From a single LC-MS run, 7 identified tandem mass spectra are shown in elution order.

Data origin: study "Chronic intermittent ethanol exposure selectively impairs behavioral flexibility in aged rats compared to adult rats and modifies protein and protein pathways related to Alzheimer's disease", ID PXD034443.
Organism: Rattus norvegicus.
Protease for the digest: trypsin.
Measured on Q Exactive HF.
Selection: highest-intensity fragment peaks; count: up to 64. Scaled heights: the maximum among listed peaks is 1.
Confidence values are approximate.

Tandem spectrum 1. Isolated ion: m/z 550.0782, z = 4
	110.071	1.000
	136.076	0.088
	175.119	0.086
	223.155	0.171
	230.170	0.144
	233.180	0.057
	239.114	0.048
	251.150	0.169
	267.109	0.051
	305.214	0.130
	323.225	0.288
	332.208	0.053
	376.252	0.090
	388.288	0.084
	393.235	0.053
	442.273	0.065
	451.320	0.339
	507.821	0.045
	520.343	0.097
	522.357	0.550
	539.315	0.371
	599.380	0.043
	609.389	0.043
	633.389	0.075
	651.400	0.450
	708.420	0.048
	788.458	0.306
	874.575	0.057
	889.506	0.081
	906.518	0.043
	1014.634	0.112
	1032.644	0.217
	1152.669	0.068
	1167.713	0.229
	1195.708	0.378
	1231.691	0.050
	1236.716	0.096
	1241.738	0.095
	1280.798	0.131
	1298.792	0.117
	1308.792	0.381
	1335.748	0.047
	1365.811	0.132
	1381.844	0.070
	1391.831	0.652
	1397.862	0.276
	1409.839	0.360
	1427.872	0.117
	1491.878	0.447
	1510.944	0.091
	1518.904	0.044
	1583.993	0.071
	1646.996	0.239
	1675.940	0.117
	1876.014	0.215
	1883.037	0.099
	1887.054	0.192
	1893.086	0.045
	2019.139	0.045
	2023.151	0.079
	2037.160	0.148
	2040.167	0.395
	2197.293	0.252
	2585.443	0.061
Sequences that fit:
- [TMTpro]-HK[TMTpro]GTYLTHEAK[TMTpro] (almost certain, 99%)
Mods: a TMTpro tag on the N-terminus, a TMTpro tag on K2 and a TMTpro tag on K11
Calculated monoisotopic mass: 2196.2837 Da
Measured neutral mass: 2196.284 Da
Fragment annotation:
imm(H) 110.071
imm(Y) 136.076
internal TH 239.114
internal HE 267.109
cleaved tag 305.214
b1 442.273
y1 451.320
b4-H2O^2 507.821
y2 522.357
y3-H2O 633.389
y3 651.400
y4 788.458
b2 874.575
y5 889.506
b4-H2O 1014.634
b4 1032.644
a5 1167.713
b5 1195.708
a6 1280.798
b6 1308.792
a7 1381.844
b7-H2O 1391.831
b7 1409.839
b9 1675.940
precursor 2197.293

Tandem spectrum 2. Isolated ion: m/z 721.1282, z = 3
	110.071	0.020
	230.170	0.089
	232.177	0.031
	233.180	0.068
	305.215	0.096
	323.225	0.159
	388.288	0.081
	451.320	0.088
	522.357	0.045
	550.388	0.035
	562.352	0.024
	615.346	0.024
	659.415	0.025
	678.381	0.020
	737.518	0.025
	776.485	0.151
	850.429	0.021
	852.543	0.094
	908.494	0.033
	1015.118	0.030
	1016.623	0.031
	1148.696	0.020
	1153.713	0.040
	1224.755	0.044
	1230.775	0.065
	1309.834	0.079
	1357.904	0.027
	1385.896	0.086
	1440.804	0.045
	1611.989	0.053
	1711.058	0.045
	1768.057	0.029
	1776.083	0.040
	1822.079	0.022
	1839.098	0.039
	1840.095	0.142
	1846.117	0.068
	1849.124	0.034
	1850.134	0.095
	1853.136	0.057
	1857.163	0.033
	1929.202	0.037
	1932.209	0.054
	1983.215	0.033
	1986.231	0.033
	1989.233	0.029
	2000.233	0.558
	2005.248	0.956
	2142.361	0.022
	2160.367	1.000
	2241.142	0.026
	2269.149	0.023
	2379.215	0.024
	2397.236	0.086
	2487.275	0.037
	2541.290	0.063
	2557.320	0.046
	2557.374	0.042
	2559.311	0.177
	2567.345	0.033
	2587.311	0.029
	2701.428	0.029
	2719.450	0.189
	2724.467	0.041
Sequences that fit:
- [TMTpro]-K[TMTpro]DTK[TMTpro]PEVK[TMTpro] (highly likely, 90%)
Mods: a TMTpro tag on the N-terminus, a TMTpro tag on K1, a TMTpro tag on K4 and a TMTpro tag on K8
Calculated monoisotopic mass: 2160.3624 Da
Measured neutral mass: 2160.363 Da
Fragment annotation:
cleaved tag 305.215
y1 451.320
y2 550.388
b1 737.518
y4 776.485
b2 852.543
y6 1309.834
a4 1357.904
b4 1385.896
b6 1611.989
b7 1711.058

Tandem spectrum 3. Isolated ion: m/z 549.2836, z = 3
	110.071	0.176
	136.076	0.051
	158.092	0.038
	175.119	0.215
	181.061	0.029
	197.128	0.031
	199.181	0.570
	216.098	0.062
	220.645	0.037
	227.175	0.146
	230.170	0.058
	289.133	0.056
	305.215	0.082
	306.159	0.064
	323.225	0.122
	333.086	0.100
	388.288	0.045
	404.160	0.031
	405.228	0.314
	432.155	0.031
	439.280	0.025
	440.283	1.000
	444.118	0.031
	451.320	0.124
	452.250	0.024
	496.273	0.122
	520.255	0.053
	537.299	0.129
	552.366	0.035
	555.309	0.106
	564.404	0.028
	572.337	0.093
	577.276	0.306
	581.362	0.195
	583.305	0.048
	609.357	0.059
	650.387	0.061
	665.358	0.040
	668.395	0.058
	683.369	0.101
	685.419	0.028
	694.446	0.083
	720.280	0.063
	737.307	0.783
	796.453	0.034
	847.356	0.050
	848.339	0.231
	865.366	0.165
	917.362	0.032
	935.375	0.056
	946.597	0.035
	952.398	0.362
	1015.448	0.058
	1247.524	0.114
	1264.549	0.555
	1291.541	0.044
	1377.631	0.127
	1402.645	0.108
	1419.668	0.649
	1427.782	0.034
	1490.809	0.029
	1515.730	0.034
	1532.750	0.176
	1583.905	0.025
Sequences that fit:
- [TMTpro]-ILYSQC[Carbamidomethyl]GDVMR (highly likely, 95%)
- [TMTpro]-IYLSQC[Carbamidomethyl]GDVMR (less likely, 5%)
The peaks leave doubt about the order of one residue pair.
Mods: a TMTpro tag on the N-terminus and carbamidomethylation on C6
Calculated monoisotopic mass: 1644.8288 Da
Measured neutral mass: 1644.829 Da
Fragment annotation, assuming the first:
imm(Y) 136.076
y1-NH3 158.092
y1 175.119
y2-NH3 289.133
cleaved tag 305.215
y2 306.159
internal C[Carbamidomethyl]GD 333.086
y3 405.228
internal C[Carbamidomethyl]GDV 432.155
y4 520.255
y5 577.276
b3 694.446
y6-NH3 720.280
y6 737.307
y7-H2O 847.356
y7-NH3 848.339
y7 865.366
y8-NH3 935.375
y8 952.398

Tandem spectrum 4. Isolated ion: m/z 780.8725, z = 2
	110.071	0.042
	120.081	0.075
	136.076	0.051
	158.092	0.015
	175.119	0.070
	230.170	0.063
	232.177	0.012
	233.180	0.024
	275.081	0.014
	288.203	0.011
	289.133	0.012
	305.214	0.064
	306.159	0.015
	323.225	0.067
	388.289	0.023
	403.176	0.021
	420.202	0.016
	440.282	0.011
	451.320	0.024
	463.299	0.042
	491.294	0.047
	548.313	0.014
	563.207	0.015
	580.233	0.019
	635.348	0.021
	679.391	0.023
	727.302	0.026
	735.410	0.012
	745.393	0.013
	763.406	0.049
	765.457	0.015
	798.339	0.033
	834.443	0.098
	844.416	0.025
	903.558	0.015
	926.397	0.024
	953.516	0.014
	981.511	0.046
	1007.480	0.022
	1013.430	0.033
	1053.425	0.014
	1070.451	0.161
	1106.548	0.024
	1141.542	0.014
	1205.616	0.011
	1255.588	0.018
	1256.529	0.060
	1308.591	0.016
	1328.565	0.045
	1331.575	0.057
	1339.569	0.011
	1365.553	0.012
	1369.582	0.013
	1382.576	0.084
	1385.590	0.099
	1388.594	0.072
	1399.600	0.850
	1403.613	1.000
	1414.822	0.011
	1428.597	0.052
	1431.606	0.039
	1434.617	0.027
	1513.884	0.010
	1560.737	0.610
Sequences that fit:
- [TMTpro]-WGSQAFC[Carbamidomethyl]NMR (almost certain, 99%)
Mods: a TMTpro tag on the N-terminus and carbamidomethylation on C7
Calculated monoisotopic mass: 1559.7298 Da
Measured neutral mass: 1559.730 Da
Fragment annotation:
imm(F) 120.081
y1-NH3 158.092
y1 175.119
y2-NH3 289.133
cleaved tag 305.214
y2 306.159
y3-NH3 403.176
y3 420.202
a1 463.299
b1 491.294
b2 548.313
y4-NH3 563.207
y4 580.233
b3 635.348
y5 727.302
a4 735.410
b4-H2O 745.393
b4 763.406
y6 798.339
b5 834.443
y7 926.397
a6 953.516
b6 981.511
y8 1013.430
y9-NH3 1053.425
y9 1070.451
b7 1141.542
b8 1255.588
precursor 1560.737

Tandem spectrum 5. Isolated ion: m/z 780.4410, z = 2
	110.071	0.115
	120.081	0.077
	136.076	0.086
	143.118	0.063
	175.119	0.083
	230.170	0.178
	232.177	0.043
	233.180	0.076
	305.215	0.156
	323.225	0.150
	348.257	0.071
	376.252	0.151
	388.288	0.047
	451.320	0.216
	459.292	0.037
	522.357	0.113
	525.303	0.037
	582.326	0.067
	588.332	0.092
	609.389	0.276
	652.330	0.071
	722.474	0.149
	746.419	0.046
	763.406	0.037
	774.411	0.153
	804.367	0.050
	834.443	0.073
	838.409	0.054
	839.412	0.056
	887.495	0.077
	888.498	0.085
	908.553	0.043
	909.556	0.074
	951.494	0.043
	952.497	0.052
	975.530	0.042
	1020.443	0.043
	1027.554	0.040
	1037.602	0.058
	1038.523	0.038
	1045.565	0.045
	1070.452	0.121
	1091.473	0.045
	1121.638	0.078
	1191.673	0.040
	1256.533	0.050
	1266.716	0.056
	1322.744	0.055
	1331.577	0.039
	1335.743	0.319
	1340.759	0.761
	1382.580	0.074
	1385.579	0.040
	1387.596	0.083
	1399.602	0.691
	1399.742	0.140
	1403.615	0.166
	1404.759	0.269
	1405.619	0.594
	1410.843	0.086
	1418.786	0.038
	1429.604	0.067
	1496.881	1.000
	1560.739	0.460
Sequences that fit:
- [TMTpro]-AM[Oxidation]EWISAK[TMTpro] (highly likely, 90%)
Mods: a TMTpro tag on the N-terminus, oxidation on M2 and a TMTpro tag on K8
Calculated monoisotopic mass: 1558.8674 Da
Measured neutral mass: 1558.867 Da
Fragment annotation:
cleaved tag 305.215
a1 348.257
b1 376.252
y1 451.320
b2-CH4SO 459.292
y2 522.357
b3-CH4SO 588.332
y3 609.389
b3 652.330
y4 722.474
b4-CH4SO 774.411
b4 838.409
b4 M+1 839.412
b5-CH4SO 887.495
b5-CH4SO M+1 888.498
y5 908.553
b5 951.494
y6 1037.602
b6 1038.523
b7-CH4SO 1045.565

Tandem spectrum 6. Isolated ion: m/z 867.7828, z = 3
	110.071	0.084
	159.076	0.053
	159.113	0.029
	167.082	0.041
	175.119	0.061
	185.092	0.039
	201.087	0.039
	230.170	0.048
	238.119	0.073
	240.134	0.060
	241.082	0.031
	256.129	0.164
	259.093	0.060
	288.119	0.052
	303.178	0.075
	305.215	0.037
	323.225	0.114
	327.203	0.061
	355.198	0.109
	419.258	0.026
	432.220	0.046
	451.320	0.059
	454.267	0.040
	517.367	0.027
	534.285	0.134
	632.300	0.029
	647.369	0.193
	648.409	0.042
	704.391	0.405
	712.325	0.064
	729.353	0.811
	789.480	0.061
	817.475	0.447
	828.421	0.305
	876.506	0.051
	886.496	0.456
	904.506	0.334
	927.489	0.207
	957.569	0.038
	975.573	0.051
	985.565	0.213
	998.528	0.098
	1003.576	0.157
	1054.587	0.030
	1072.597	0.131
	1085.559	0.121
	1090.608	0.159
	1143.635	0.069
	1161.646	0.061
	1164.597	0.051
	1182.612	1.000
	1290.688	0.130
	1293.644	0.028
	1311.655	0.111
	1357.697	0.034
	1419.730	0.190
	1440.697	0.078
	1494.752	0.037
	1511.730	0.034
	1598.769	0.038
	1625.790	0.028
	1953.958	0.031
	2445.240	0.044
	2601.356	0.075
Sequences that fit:
- [TMTpro]-NDLGLSVSAEEPSAVVPAEEQR (almost certain, 99%)
Mods: a TMTpro tag on the N-terminus
Calculated monoisotopic mass: 2600.3254 Da
Measured neutral mass: 2600.327 Da
Fragment annotation:
internal SA 159.076
internal PS-H2O 167.082
y1 175.119
internal PS 185.092
internal AE 201.087
internal PSA-H2O 238.119
internal EE-H2O 241.082
internal PSA 256.129
internal EE 259.093
internal SAE 288.119
y2 303.178
cleaved tag 305.215
internal PSAV 355.198
b1 419.258
y3 432.220
internal PSAVV 454.267
b2 534.285
y5 632.300
b3 647.369
b4 704.391
y6-NH3 712.325
y6 729.353
a5 789.480
b5 817.475
y7 828.421
a6 876.506
b6-H2O 886.496
b6 904.506
y8 927.489
b7-H2O 985.565
y9 998.528
b7 1003.576
b8-H2O 1072.597
y10 1085.559
b8 1090.608
b9-H2O 1143.635
b9 1161.646
y11-H2O 1164.597
y11 1182.612
b10 1290.688
y12-H2O 1293.644
y12 1311.655
b11 1419.730
y13 1440.697
y14 1511.730
y15 1598.769

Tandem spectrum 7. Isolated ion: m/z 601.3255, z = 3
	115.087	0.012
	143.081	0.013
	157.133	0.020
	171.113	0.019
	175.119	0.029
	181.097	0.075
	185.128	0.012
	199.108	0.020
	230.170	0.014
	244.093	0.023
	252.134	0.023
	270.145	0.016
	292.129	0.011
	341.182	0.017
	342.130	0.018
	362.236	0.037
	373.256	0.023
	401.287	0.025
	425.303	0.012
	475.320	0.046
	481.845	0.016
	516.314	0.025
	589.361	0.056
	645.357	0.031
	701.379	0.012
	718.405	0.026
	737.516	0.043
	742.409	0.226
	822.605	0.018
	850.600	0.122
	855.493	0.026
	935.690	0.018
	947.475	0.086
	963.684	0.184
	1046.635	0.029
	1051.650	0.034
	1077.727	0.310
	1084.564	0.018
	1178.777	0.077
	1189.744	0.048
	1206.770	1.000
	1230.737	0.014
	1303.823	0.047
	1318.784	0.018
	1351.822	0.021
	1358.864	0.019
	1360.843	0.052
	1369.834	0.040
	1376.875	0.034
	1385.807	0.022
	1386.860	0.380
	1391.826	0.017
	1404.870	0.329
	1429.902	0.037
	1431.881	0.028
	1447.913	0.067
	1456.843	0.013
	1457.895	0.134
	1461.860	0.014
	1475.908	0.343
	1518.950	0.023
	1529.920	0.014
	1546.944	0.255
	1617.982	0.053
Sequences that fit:
- [TMTpro]-GINEGGDLPEDLLR (highly likely, 90%)
Mods: a TMTpro tag on the N-terminus
Calculated monoisotopic mass: 1800.9542 Da
Measured neutral mass: 1800.955 Da
Fragment annotation:
y1 175.119
b1 362.236
y3 401.287
b2 475.320
y4 516.314
b3 589.361
y5 645.357
b4-NH3 701.379
b4 718.405
y6 742.409
y7 855.493
b7 947.475
y10 1084.564